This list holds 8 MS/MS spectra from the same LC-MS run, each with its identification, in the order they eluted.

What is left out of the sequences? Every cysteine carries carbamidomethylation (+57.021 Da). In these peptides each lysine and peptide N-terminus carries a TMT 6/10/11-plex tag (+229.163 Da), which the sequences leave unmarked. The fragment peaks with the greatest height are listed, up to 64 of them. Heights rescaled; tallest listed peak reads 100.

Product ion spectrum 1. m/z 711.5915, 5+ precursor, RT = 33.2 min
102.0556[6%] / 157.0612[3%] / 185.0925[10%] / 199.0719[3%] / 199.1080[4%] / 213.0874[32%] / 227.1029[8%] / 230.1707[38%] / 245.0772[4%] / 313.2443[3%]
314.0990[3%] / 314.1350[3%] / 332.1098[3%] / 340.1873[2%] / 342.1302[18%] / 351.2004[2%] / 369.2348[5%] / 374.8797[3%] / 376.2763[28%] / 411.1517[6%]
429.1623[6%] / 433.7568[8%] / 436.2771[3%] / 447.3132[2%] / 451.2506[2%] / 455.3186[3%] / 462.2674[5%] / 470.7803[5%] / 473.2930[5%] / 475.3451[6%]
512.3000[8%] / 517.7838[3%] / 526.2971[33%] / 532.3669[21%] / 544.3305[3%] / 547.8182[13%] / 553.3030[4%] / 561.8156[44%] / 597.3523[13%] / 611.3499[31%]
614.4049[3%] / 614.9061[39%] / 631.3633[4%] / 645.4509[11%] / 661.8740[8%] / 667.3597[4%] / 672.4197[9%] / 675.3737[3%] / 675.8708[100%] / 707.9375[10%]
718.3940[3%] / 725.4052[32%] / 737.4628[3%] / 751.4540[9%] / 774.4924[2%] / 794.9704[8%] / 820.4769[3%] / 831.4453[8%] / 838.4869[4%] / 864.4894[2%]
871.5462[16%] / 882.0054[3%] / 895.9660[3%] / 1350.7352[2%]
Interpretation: RTLHEGQAVEVPDESSSSADKPELGVK selected as M+1
Reliability: 99%
Matched intensity: 88% | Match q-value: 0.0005
Matched peaks: 376.2763 y1, 475.3451 y2, 532.3669 y3, 645.4509 y4, 774.4924 y5, 871.5462 y6, 436.2771 y6²⁺, 614.9061 y7²⁺, 672.4197 y8²⁺, 707.9375 y9²⁺, 751.4540 y10²⁺, 794.9704 y11²⁺, 838.4869 y12²⁺, 882.0054 y13²⁺, 737.4628 b4, 369.2348 b4²⁺, 433.7568 b5²⁺, 462.2674 b6²⁺, 526.2971 b7²⁺, 351.2004 b7³⁺, 561.8156 b8²⁺, 374.8797 b8³⁺, 611.3499 b9²⁺, 1350.7352 b10, 675.8708 b10²⁺, 725.4052 b11²⁺, 831.4453 b13²⁺, 895.9660 b14²⁺, 517.7838 b7-NH3²⁺, 553.3030 b8-NH3²⁺, 667.3597 b10-NH3²⁺, 185.0925 int. PD-CO, 199.1080 int. PE-CO, 213.0874 int. PD, 227.1029 int. PE, 245.0772 int. DE, 314.0990 int. DES-H2O, 332.1098 int. DES, 340.1873 int. PEL, 342.1302 int. PDE, 429.1623 int. PDES, 455.3186 int. KP, 473.2930 int. DK, 544.3305 int. ADK, 631.3633 int. SADK, 102.0556 Imm-E, 230.1707 tag ion

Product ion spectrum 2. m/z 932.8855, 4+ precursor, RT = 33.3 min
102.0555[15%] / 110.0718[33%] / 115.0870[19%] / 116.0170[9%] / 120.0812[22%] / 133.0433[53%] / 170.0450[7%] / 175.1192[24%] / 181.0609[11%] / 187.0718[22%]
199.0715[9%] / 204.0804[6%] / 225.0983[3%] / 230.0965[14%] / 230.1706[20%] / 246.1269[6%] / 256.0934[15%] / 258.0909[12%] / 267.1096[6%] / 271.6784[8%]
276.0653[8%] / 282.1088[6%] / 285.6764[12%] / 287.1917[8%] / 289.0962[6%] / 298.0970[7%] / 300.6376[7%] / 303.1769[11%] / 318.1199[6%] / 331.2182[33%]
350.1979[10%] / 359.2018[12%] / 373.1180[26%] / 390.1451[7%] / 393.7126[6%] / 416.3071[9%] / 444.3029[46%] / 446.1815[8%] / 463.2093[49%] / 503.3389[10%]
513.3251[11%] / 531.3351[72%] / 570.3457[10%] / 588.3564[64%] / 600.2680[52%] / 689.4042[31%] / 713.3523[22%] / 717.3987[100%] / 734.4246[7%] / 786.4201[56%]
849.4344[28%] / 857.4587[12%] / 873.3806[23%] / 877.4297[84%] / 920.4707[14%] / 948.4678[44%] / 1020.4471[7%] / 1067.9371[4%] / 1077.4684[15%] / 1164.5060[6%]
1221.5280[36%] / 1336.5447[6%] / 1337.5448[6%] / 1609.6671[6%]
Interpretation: TLSGECAPCDCNGNSHECLDGSGFCLHCQR selected as M+1
Reliability: 90%
Matched intensity: 82% | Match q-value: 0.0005
Matched peaks: 175.1192 y1, 303.1769 y2, 463.2093 y3, 600.2680 y4, 300.6376 y4²⁺, 713.3523 y5, 873.3806 y6, 1020.4471 y7, 1077.4684 y8, 1164.5060 y9, 1221.5280 y10, 1336.5447 y11, 1609.6671 y13, 331.2182 b1, 444.3029 b2, 531.3351 b3, 588.3564 b4, 717.3987 b5, 877.4297 b6, 948.4678 b7, 513.3251 b3-H2O, 570.3457 b4-H2O, 416.3071 a2, 503.3389 a3, 689.4042 a5, 849.4344 a6, 920.4707 a7, 187.0718 int. GE, 225.0983 int. SH, 230.0965 int. PC-CO, 258.0909 int. PC, 267.1096 int. HE, 276.0653 int. CD, 289.0962 int. CQ, 298.0970 int. HC, 373.1180 int. PCD, 102.0555 Imm-E, 110.0718 Imm-H, 120.0812 Imm-F, 133.0433 Imm-C(cam), 230.1706 tag ion, 1337.5448 y11 13C

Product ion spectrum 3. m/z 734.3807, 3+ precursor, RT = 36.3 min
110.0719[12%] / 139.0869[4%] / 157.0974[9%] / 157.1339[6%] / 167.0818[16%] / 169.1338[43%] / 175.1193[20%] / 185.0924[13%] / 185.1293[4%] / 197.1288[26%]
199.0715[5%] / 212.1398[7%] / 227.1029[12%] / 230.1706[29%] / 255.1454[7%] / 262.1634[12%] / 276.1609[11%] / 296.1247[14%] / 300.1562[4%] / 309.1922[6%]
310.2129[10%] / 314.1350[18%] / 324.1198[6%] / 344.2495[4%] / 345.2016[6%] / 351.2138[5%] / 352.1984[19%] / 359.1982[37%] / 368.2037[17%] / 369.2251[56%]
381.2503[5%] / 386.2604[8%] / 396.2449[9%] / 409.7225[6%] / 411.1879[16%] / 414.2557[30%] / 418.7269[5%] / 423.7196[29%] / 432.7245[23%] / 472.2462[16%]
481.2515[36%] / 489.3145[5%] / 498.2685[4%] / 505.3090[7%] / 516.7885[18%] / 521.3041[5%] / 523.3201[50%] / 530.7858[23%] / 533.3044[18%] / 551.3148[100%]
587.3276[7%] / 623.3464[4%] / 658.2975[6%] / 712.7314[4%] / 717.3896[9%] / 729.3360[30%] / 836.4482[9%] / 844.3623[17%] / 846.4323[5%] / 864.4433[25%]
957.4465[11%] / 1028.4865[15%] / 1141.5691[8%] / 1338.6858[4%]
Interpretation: PSHPSEPVLAIDACEPPR
Reliability: 99%
Error: +2.4 ppm | Matched intensity: 89% | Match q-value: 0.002
Matched peaks: 175.1193 y1, 369.2251 y3, 498.2685 y4, 658.2975 y5, 729.3360 y6, 844.3623 y7, 957.4465 y8, 1028.4865 y9, 1141.5691 y10, 414.2557 b2, 551.3148 b3, 276.1609 b3²⁺, 368.2037 b5²⁺, 864.4433 b6, 432.7245 b6²⁺, 481.2515 b7²⁺, 530.7858 b8²⁺, 587.3276 b9²⁺, 255.1454 y2-NH3, 351.2138 y3-H2O, 352.1984 y3-NH3, 396.2449 b2-H2O, 533.3044 b3-H2O, 717.3896 b5-H2O, 359.1982 b5-H2O²⁺, 846.4323 b6-H2O, 423.7196 b6-H2O²⁺, 472.2462 b7-H2O²⁺, 386.2604 a2, 523.3201 a3, 836.4482 a6, 157.0974 int. PS-CO, 157.1339 int. LA-CO, 167.0818 int. PS-H2O, 169.1338 int. PV-CO, 185.0924 int. PS, 185.1293 int. LA, 197.1288 int. PV, 227.1029 int. EP, 296.1247 int. PSE-H2O, 300.1562 int. AID, 310.2129 int. PVL, 314.1350 int. PSE, 381.2503 int. PVLA, 411.1879 int. PSEP, 110.0719 Imm-H, 230.1706 tag ion

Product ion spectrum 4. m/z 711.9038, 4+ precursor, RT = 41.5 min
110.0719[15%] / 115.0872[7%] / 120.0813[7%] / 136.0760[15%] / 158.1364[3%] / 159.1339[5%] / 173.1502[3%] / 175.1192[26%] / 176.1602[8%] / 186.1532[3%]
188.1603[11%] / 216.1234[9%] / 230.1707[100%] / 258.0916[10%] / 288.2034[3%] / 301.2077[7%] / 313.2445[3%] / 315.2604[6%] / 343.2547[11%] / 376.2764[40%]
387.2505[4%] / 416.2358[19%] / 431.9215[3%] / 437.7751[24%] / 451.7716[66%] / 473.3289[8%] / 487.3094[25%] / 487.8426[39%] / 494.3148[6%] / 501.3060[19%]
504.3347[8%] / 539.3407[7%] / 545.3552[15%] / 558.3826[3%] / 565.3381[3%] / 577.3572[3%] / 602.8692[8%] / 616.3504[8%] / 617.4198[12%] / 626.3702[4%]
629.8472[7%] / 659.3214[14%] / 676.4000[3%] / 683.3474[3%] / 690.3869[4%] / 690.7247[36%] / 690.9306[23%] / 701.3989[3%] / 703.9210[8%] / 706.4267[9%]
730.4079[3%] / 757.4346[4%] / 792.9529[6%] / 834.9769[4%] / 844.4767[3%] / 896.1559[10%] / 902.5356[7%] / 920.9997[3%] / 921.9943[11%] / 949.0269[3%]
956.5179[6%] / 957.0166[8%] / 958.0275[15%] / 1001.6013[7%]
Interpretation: ADKEVPCYAFDDKLQK selected as M+1
Reliability: 99%
Matched intensity: 55% | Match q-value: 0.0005
Matched peaks: 376.2764 y1, 504.3347 y2, 617.4198 y3, 487.8426 y4²⁺, 545.3552 y5²⁺, 602.8692 y6²⁺, 676.4000 y7²⁺, 921.9943 y11²⁺, 301.2077 b1, 416.2358 b2, 387.2505 b3²⁺, 902.5356 b4, 451.7716 b4²⁺, 1001.6013 b5, 501.3060 b5²⁺, 629.8472 b7²⁺, 487.3094 y2-NH3, 258.0916 int. PC, 701.3989 int. DKEV, 120.0813 Imm-F, 136.0760 Imm-Y, 230.1707 tag ion

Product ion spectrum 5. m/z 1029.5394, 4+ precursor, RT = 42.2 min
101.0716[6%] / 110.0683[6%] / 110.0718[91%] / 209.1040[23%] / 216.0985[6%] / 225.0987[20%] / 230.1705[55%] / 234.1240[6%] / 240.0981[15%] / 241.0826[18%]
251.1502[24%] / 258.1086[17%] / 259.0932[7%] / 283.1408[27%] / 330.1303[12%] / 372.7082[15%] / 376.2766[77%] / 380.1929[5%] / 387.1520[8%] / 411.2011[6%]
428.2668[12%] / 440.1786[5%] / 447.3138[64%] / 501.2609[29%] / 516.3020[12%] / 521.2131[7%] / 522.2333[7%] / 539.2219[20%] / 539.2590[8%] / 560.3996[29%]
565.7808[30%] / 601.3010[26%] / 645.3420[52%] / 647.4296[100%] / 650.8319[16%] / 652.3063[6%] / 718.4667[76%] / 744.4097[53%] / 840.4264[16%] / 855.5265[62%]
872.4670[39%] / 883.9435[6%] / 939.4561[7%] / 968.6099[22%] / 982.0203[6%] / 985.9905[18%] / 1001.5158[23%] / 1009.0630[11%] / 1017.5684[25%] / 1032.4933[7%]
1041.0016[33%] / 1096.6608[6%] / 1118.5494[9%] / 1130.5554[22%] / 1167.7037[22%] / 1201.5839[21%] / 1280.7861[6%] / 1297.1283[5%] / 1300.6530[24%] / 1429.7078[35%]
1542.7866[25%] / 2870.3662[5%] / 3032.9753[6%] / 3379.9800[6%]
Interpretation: TGQEVQEEAVEIHSEGQPGQQQSQLAQLHASLAK selected as M+1
Reliability: 99%
Matched intensity: 84% | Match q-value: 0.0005
Matched peaks: 376.2766 y1, 447.3138 y2, 560.3996 y3, 647.4296 y4, 718.4667 y5, 855.5265 y6, 428.2668 y6²⁺, 968.6099 y7, 1096.6608 y8, 1167.7037 y9, 1280.7861 y10, 1017.5684 y17²⁺, 516.3020 b3, 645.3420 b4, 744.4097 b5, 872.4670 b6, 1001.5158 b7, 1130.5554 b8, 1201.5839 b9, 1300.6530 b10, 1429.7078 b11, 1542.7866 b12, 840.4264 b13²⁺, 883.9435 b14²⁺, 1041.0016 b17²⁺, 1009.0630 y17-NH3²⁺, 939.4561 b15-H2O²⁺, 1032.4933 b17-NH3²⁺, 209.1040 int. HA, 216.0985 int. QS, 225.0987 int. HS, 240.0981 int. QE-H2O, 241.0826 int. EE-H2O, 251.1502 int. IH, 258.1086 int. QE, 259.0932 int. EE, 283.1408 int. GQP, 330.1303 int. EEA, 380.1929 int. EIH, 387.1520 int. QEE, 411.2011 int. QPGQ, 539.2590 int. PGQQQ, 101.0716 Imm-Q, 110.0718 Imm-H, 230.1705 tag ion

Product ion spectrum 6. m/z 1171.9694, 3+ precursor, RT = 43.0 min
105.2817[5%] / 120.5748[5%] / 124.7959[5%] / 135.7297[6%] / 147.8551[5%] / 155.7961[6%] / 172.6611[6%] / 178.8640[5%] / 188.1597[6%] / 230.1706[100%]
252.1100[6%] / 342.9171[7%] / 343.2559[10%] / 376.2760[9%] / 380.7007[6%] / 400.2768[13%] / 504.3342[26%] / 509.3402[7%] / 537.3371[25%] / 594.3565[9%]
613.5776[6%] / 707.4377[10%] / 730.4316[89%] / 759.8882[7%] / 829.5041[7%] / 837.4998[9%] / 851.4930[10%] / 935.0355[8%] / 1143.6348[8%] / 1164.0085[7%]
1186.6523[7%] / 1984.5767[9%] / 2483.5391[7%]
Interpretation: LGHGLLSGEYSKPALESGDGEQVPEQK selected as M+1
Reliability: 90%
Matched intensity: 72% | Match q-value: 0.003
Matched peaks: 376.2760 y1, 504.3342 y2, 730.4316 y4, 829.5041 y5, 1143.6348 y8, 343.2559 b1, 400.2768 b2, 537.3371 b3, 594.3565 b4, 707.4377 b5, 935.0355 b14²⁺, 509.3402 a3, 252.1100 int. GHG, 230.1706 tag ion

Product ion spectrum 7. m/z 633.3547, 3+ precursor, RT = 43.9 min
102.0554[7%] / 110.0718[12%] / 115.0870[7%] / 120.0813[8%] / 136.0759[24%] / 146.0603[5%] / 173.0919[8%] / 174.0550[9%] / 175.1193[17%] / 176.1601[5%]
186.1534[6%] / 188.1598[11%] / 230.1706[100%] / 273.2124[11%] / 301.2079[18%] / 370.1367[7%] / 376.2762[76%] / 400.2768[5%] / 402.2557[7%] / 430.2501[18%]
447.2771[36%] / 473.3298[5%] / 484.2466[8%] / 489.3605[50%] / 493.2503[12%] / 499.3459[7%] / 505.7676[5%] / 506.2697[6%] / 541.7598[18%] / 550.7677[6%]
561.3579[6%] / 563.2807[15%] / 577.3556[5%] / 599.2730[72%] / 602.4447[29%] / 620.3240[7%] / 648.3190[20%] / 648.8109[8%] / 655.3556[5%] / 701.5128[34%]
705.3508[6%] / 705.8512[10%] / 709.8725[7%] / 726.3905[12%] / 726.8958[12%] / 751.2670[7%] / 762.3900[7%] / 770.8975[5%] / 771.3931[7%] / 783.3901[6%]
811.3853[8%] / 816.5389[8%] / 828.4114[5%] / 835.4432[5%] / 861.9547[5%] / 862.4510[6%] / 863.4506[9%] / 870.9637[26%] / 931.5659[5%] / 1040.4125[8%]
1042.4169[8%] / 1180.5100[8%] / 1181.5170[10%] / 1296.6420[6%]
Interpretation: AEW[+31.9898]YRDDVLLK
Reliability: 90%
Error: +3.8 ppm | Matched intensity: 65% | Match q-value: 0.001
Matched peaks: 376.2762 y1, 489.3605 y2, 602.4447 y3, 701.5128 y4, 816.5389 y5, 931.5659 y6, 301.2079 b1, 430.2501 b2, 648.3190 b3, 811.3853 b4, 484.2466 b5²⁺, 541.7598 b6²⁺, 599.2730 b7²⁺, 648.8109 b8²⁺, 705.3508 b9²⁺, 726.3905 y9-NH3²⁺, 1180.5100 b7-NH3, 273.2124 a1, 402.2557 a2, 620.3240 a3, 783.3901 a4, 102.0554 Imm-E, 136.0759 Imm-Y, 230.1706 tag ion, 705.8512 b9²⁺ 13C, 726.8958 y9-NH3²⁺ 13C, 1181.5170 b7-NH3 13C

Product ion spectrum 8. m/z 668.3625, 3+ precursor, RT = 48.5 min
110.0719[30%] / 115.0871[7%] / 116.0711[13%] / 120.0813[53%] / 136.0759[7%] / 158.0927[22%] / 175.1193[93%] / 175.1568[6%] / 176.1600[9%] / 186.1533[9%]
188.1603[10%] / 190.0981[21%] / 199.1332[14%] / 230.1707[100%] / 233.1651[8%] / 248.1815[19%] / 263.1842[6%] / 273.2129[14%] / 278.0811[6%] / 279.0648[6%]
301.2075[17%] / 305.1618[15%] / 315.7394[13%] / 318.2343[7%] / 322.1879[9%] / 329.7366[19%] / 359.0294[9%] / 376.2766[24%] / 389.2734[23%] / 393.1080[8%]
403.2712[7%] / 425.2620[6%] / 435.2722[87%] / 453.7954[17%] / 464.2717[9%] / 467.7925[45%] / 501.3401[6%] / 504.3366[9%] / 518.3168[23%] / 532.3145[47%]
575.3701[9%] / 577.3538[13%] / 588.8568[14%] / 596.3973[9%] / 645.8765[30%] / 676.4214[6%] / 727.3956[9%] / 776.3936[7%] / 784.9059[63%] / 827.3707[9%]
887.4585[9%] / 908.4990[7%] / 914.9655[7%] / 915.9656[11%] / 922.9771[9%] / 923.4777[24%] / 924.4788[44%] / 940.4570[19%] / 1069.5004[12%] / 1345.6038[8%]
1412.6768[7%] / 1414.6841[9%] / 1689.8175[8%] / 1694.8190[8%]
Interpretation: AKFEELNM[+31.9898]DLFR
Reliability: 90%
Error: +2.9 ppm | Matched intensity: 60% | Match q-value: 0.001
Matched peaks: 175.1193 y1, 322.1879 y2, 435.2722 y3, 827.3707 y6, 940.4570 y7, 1069.5004 y8, 1345.6038 y10, 301.2075 b1, 329.7366 b2²⁺, 403.2712 b3²⁺, 467.7925 b4²⁺, 532.3145 b5²⁺, 588.8568 b6²⁺, 645.8765 b7²⁺, 727.3956 b8²⁺, 784.9059 b9²⁺, 158.0927 y1-NH3, 305.1618 y2-NH3, 776.3936 b9-NH3²⁺, 273.2129 a1, 278.0811 int. NM[+31.9898], 279.0648 int. M[+31.9898]D, 393.1080 int. NM[+31.9898]D, 120.0813 Imm-F, 230.1707 tag ion

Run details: The sample material stems from Mus musculus. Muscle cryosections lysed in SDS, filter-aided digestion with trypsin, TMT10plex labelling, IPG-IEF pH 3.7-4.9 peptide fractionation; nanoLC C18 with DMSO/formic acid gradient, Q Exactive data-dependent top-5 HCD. Sample conditions: strain: C57BL/6 background; material: tibialis anterior muscle; health: mixed: healthy and Duchenne muscular dystrophy models; time: 80 weeks of age; multiplexed genotypes: wild type, mdx, mdx52 (3 mice each); fraction: IEF fraction 61. Protease used: trypsin. Acquisition details: instrument Q Exactive, fragmentation HCD.